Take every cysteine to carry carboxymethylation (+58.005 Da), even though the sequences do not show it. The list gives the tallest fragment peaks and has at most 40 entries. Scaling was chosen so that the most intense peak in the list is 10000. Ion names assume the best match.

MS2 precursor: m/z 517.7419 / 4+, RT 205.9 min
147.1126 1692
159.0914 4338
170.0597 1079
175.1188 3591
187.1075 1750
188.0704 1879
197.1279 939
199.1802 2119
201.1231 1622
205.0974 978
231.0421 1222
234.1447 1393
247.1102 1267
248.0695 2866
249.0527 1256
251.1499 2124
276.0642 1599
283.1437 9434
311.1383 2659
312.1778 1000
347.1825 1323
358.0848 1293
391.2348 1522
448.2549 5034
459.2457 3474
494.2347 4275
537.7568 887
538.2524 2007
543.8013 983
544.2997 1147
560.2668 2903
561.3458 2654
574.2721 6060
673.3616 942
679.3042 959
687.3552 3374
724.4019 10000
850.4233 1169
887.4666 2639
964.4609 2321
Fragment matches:
| m/z | ion |
|---|---|
| 147.1126 | y1 |
| 234.1447 | y2 |
| 560.2668 | y5 |
| 251.1499 | b2 |
| 494.2347 | b4 |
| 347.1825 | b3-H2O |
Best match: HLNEIDLFHCIDPNDSK [0.90]
Calculated mass: 2066.9368 Da; Precursor error: +0.8 ppm; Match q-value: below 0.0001; Residues the ladder does not order: H1-L2, N3-E4, I5-D12, P13-D15
Likely also present: NCWQNYLDFHR (3+, m/z 518.56): y1 175.1188, b2 276.0642, y2 312.1778, y3 459.2457, y4 574.2721, y5 687.3552, y6 850.4233, y7 964.4609

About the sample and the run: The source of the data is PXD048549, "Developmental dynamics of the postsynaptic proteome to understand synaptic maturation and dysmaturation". Species in the dataset: Callithrix jacchus and Mus musculus. Sample conditions: health: normal; time: adult; extract: postsynaptic density fraction. Protease for the digest: trypsin. For these measurements the instrument was Q Exactive HF-X and fragmentation was done by HCD.